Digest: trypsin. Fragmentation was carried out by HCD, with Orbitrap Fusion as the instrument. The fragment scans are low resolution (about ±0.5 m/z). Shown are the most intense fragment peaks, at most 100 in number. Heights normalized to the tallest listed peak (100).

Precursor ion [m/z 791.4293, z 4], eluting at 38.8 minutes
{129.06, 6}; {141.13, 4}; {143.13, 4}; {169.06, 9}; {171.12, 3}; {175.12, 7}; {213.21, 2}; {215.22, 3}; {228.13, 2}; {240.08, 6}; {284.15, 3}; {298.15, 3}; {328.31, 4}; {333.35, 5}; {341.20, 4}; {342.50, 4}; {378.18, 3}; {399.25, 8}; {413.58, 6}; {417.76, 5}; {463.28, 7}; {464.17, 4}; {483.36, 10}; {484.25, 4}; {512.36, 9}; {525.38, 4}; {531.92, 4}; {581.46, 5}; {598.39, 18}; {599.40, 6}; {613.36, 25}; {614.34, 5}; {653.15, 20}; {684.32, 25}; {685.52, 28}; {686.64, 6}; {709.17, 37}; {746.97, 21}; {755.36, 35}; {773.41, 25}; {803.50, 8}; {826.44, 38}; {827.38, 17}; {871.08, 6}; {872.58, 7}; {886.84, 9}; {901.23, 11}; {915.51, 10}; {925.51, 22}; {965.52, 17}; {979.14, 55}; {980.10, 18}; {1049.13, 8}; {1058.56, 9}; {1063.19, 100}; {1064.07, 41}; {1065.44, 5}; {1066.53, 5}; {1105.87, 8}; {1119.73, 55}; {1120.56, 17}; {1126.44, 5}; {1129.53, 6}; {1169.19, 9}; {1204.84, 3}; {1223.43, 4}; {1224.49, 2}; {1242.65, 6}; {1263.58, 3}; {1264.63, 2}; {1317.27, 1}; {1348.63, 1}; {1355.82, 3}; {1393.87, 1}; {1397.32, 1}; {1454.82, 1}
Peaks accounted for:
m/z 175.12: y1 +R
m/z 399.25: y3 +SH
m/z 512.36: y4 +L
m/z 613.36: y5 +T
m/z 684.32: y6 +A
m/z 755.36: y7 +A
m/z 378.18: y7²⁺
m/z 826.44: y8 +A
m/z 925.51: y9 +V
m/z 463.28: y9²⁺
m/z 171.12: b2 +GL
m/z 1126.44: b9
m/z 1263.58: b10 +H
m/z 871.08: b14²⁺
m/z 979.14: b16²⁺ +TD
m/z 653.15: b16³⁺
m/z 685.52: b17³⁺ +P
m/z 1063.19: b18²⁺ +A
m/z 709.17: b18³⁺
m/z 1119.73: b19²⁺ +I
m/z 746.97: b19³⁺
m/z 1169.19: b20²⁺ +V
m/z 1204.84: b21²⁺ +A
m/z 803.50: b21³⁺
m/z 143.13: a2
m/z 614.34: y5 iso1
m/z 827.38: y8 iso1
m/z 1264.63: b10 iso1
Candidates: {"GLKERYELHHHVQITDPAIVAAATLSHR": "near certain"}
PTMs: none | Formula: C140H224N44O40 | Theoretical neutral mass: 3161.6846 Da | Measured neutral mass: 3161.688 Da | Stretches of unproven order: G1-L2, K3-H9, H11-I14, T15-D16, S26-H27